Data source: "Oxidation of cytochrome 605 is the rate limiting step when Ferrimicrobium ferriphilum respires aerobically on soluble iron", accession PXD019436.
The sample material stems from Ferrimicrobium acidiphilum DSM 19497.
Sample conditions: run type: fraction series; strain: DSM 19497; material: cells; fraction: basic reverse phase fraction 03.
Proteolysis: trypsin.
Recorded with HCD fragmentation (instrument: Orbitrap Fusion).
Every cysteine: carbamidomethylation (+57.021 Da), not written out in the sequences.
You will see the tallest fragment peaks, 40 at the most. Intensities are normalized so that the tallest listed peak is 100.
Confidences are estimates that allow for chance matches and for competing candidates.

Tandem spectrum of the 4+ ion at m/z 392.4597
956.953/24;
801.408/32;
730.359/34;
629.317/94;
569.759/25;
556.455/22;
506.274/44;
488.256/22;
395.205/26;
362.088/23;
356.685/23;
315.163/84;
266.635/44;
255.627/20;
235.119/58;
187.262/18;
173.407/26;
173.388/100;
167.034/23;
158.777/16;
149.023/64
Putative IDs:
  PHSLAFLATPHGYR (99%)
Calculated monoisotopic mass: 1565.8103 Da; Intensity explained: 53%; Protein: Uncharacterized protein (FEAC_18150, A0A0D8FT46); Protein's organism: Ferrimicrobium acidiphilum; Neutral mass: 1565.810 Da; Stretches of unproven order: P1-H2, S3-A5, F6-L7, G12-R14
Annotation: 235.119 = b2, 266.635 = y4²⁺, 315.163 = y5²⁺, 356.685 = y6-H2O²⁺, 395.205 = y3, 506.274 = b5, 629.317 = y5, 730.359 = y6, 801.408 = y7